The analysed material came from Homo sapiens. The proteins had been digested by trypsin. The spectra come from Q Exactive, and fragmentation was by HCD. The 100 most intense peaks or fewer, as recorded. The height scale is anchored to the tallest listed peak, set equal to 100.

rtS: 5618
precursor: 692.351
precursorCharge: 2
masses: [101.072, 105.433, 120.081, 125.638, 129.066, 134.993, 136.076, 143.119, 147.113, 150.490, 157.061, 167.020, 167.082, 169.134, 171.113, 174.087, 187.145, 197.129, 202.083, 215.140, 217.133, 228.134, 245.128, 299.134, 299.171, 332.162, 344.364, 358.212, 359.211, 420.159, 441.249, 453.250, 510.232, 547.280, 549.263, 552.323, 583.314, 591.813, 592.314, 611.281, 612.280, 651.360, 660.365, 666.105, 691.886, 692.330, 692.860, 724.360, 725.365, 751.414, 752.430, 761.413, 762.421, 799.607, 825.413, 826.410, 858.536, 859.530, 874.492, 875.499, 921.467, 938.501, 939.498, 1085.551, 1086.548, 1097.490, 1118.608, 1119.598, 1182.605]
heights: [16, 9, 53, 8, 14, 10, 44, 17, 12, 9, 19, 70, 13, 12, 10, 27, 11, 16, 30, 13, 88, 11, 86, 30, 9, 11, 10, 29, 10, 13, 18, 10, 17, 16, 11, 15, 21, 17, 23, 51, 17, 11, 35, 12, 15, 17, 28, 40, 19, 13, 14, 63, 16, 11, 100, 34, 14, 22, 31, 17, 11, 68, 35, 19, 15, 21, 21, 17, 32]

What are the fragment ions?
510.232 [y4], 611.281 [y5 +T], 724.360 [y6 +I], 825.413 [y7 +T], 938.501 [y8 +L], 1085.551 [y9 +F], 1182.605 [y10 +P], 591.813 [y10²⁺], 202.083 [b2 +NS], 299.134 [b3 +P], 547.280 [y5-CH4SO], 660.365 [y6-CH4SO], 761.413 [y7-CH4SO], 874.492 [y8-CH4SO], 921.467 [y8-NH3], 174.087 [a2], 332.162 [SPF internal], 358.212 [PFL internal], 120.081 [immonium F], 592.314 [y10²⁺ isotope], 612.280 [y5 isotope], 725.365 [y6 isotope], 762.421 [y7-CH4SO isotope], 826.410 [y7 isotope], 875.499 [y8-CH4SO isotope], 939.498 [y8 isotope], 1086.548 [y9 isotope]

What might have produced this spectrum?
NSPFLTITSM[+15.9949]TR
Confidence in the match: 99%